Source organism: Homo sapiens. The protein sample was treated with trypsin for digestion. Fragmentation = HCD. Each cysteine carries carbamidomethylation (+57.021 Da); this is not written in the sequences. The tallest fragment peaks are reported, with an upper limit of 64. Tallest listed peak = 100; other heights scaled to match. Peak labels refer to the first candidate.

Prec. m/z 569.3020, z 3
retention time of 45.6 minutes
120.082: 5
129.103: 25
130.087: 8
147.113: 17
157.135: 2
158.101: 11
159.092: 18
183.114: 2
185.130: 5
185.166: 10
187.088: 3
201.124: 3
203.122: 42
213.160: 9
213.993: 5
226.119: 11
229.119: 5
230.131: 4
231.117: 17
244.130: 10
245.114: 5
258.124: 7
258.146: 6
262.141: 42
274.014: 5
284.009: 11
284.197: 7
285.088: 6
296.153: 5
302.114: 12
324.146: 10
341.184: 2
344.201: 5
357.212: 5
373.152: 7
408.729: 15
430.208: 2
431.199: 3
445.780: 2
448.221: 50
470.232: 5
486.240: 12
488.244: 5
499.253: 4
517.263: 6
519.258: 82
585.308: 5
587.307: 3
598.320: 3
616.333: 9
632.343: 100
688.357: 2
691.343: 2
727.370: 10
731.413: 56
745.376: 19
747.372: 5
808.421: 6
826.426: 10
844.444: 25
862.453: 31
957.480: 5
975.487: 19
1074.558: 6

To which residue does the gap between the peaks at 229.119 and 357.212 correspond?
They sit 128.093 apart, and that matches lysine (K) (residue mass 128.095).

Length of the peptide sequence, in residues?
The peptide is 15 residues long.

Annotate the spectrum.
129.103	y(1)-H2O
130.087	y(1)-NH3
147.113	y(1)
157.135	internal LA-CO
159.092	Imm-W
185.130	internal LA
185.166	internal VL-CO
201.124	a(2)
203.122	internal VM-CO
213.160	internal VL
229.119	b(2)
230.131	internal AW-CO
231.117	internal VM
244.130	y(2)-H2O
245.114	y(2)-NH3
258.124	internal AW
258.146	internal KE
262.141	y(2)
284.197	internal VLA
302.114	internal WD
344.201	internal MVL
357.212	b(3)
373.152	internal AWD
430.208	y(3)-H2O
431.199	y(3)-NH3
448.221	y(3)
486.240	internal LAWD
488.244	b(9) 2+
519.258	y(4)
587.307	b(5)
632.343	y(5)
688.357	b(6)
727.370	b(7)-H2O
731.413	y(6)
745.376	b(7)
826.426	b(8)-H2O
844.444	b(8)
862.453	y(7)
957.480	b(9)-H2O
975.487	b(9)
1074.558	b(10)

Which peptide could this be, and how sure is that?
LDKETTGVMVLAWDK
Estimated probability: 99%

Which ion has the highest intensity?
m/z 632.343 corresponds to y(5), i.e. the last 5 residues (LAWDK), charge 1+.

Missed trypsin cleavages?
1 left uncut: after K3.